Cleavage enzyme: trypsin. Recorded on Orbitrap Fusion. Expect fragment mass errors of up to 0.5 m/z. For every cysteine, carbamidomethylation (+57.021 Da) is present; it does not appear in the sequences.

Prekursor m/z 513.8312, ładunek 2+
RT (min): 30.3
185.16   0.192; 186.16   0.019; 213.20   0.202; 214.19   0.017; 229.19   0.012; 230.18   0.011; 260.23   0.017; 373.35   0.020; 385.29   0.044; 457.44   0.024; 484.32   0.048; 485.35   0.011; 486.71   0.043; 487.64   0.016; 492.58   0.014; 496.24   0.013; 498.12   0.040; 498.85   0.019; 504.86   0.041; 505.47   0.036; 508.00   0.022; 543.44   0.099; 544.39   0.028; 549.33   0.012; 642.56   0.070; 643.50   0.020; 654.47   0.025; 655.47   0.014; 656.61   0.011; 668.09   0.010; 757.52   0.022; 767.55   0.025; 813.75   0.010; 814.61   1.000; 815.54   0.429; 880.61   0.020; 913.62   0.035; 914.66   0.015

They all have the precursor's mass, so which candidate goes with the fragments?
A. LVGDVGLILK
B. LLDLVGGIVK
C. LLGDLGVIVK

A: LVGDVGLILK.

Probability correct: 99%
Assignments: 260.23 = y2; 373.35 = y3; 543.44 = y5; 642.56 = y6; 757.52 = y7; 814.61 = y8; 913.62 = y9; 457.44 = y9(2+); 213.20 = b2; 385.29 = b4; 484.32 = b5; 654.47 = b7; 767.55 = b8; 880.61 = b9; 185.16 = a2; 504.86 = precursor-18(2+); 485.35 = b5 13C; 544.39 = y5 13C; 643.50 = y6 13C; 655.47 = b7 13C; 815.54 = y8 13C; 914.66 = y9 13C